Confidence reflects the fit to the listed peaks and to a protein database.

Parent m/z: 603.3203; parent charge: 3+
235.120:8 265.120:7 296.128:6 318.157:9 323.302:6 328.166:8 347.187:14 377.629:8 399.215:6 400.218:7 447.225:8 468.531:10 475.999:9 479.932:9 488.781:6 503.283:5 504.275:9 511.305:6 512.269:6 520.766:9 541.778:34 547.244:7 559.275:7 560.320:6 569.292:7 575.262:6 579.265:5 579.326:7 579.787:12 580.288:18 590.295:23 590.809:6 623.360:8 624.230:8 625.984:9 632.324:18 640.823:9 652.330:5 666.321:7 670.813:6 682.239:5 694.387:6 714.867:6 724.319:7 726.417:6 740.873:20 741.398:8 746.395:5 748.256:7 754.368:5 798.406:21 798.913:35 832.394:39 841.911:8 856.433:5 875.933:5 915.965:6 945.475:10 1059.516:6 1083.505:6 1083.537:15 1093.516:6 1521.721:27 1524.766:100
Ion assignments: 632.324 is y5+, 832.394 is y7+, 945.475 is y8+, 541.778 is y9++, 590.295 is y10++, 640.823 is y11++, 1524.766 is y13+, 798.406 is y14++, 726.417 is b7+, 488.781 is b9++, 754.368 is y13-NH3++, 580.288 is int. PFTPH, 798.913 is y14++ iso1
Candidate: LVAPFTPHLAEEAWAR
Reliability: 0.99
Mods: none; Bond coverage: 8 of 15; Source protein: Leucine--tRNA ligase (leuS, B8GW27); Residues: 761-776; Species: Caulobacter vibrioides; Neutral mass: 1806.939 Da

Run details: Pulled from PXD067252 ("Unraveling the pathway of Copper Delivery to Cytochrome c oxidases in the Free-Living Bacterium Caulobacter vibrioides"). Species of origin: Caulobacter vibrioides NA1000. Experimental condition: strain: NA1000; material: whole cells. The protein sample was treated with trypsin for digestion. The instrument in this experiment was timsTOF Pro.